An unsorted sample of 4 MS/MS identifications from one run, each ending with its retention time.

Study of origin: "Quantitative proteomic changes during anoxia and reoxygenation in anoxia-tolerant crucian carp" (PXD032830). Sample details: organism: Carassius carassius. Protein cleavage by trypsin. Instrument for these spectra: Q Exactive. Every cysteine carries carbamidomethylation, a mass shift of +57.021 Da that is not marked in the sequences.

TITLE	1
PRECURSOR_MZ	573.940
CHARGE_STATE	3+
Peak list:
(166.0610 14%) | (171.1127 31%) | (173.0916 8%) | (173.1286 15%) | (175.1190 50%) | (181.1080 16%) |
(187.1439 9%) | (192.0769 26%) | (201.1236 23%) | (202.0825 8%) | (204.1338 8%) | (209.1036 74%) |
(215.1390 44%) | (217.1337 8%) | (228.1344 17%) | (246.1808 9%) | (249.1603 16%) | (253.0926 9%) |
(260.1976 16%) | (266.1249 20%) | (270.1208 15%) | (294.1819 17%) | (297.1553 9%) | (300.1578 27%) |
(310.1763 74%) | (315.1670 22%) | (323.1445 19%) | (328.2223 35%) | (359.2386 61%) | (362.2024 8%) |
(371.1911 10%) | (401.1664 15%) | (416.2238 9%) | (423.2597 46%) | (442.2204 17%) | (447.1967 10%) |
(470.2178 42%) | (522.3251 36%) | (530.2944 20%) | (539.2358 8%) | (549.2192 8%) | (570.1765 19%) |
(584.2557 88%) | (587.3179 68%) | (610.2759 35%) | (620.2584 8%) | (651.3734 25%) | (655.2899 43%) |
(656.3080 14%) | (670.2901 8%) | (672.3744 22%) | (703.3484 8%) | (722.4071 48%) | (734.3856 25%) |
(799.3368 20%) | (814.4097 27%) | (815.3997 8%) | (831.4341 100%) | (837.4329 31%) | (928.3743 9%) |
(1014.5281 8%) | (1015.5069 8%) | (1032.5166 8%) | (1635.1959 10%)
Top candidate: AHGGFNANNDAEVLYK
Estimated confidence: 0.99
Ions assigned:
181.1080: a_2
209.1036: b_2
266.1249: b_3
310.1763: y_2
323.1445: b_4
423.2597: y_3
442.2204: a_5
447.1967: FNAN internal
470.2178: b_5
522.3251: y_4
584.2557: b_6
651.3734: y_5
655.2899: b_7
722.4071: y_6
837.4329: y_7
RT (min): 37.3

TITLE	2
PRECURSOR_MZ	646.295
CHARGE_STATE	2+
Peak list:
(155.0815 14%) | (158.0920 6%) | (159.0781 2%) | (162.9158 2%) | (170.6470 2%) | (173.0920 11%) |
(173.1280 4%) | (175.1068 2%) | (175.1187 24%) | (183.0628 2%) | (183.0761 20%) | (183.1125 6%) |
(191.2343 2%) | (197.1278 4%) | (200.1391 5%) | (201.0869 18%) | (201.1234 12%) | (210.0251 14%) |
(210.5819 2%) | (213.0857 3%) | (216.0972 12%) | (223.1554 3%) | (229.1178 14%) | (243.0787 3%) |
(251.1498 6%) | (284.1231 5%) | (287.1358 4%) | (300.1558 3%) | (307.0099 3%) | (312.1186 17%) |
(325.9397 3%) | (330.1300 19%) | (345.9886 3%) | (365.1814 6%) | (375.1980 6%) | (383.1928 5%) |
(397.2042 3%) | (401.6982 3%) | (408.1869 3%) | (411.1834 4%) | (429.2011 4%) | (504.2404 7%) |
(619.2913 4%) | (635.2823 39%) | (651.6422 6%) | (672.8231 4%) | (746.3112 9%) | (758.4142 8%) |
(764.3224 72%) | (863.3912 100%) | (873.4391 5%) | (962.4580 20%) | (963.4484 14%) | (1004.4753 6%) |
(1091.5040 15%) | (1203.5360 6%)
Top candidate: EAEVVEMEAER
Estimated confidence: 0.99
Ions assigned:
158.0920: y_1-NH3
173.0920: a_2
175.1187: y_1
183.0761: b_2-H2O
201.0869: b_2
201.1234: EV-CO internal
229.1178: EV internal
287.1358: y_2-NH3
300.1558: AEV internal
312.1186: b_3-H2O
330.1300: b_3
375.1980: y_3
411.1834: b_4-H2O
429.2011: b_4
504.2404: y_4
635.2823: y_5
746.3112: y_6-H2O
764.3224: y_6
863.3912: y_7
962.4580: y_8
1091.5040: y_9
RT (min): 36.5

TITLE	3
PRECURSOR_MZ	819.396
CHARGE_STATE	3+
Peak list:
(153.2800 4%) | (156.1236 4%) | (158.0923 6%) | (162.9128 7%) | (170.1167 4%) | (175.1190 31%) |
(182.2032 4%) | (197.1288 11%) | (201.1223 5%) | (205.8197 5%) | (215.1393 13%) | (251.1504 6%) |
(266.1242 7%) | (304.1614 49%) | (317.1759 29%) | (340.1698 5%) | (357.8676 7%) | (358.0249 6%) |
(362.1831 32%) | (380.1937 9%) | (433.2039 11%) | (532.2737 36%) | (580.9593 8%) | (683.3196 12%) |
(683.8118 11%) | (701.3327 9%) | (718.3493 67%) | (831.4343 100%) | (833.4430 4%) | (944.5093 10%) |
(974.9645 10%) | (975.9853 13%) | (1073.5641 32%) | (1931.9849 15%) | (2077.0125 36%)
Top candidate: EIHQFNRDVEDEILWVEER
Estimated confidence: 0.99
Ions assigned:
158.0923: y_1-NH3
175.1190: y_1
215.1393: a_2
251.1504: IH internal
266.1242: HQ internal
304.1614: y_2
362.1831: b_3-H2O
380.1937: b_3
433.2039: y_3
532.2737: y_4
683.3196: b_11-H2O^2
683.8118: b_11-NH3^2
701.3327: y_5-NH3
718.3493: y_5
831.4343: y_6
944.5093: y_7
974.9645: y_15^2
1073.5641: y_8
2077.0125: y_16
RT (min): 106.2

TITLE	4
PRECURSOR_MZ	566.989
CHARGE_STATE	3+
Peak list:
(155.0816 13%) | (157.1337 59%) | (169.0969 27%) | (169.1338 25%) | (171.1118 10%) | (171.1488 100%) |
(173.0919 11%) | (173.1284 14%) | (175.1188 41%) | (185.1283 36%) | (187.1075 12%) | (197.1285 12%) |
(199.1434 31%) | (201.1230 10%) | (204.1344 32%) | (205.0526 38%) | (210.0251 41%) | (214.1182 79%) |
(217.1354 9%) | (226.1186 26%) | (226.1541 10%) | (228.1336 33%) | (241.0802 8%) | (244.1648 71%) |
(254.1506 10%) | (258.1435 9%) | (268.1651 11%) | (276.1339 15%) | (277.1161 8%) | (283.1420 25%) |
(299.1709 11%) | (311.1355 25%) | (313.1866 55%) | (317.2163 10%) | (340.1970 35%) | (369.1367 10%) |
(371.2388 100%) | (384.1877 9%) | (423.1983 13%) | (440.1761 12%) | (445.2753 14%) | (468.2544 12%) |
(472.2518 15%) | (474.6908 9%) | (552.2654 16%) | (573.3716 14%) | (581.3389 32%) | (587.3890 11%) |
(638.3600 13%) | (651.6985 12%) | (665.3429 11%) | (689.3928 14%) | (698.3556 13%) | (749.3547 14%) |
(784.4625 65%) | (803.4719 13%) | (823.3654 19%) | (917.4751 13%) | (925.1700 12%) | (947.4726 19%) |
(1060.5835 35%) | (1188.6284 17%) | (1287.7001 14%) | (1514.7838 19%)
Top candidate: VVNVVQFEPNKGAIGK
Estimated confidence: 0.99
Ions assigned:
171.1488: a_2
187.1075: y_2-NH3
199.1434: b_2
204.1344: y_2
299.1709: GAIG internal
313.1866: b_3
317.2163: y_3
340.1970: PNK internal
445.2753: y_5
468.2544: PNKGA internal
573.3716: y_6
581.3389: PNKGAI internal
784.4625: y_8
1060.5835: y_10
1188.6284: y_11
1287.7001: y_12
RT (min): 55.2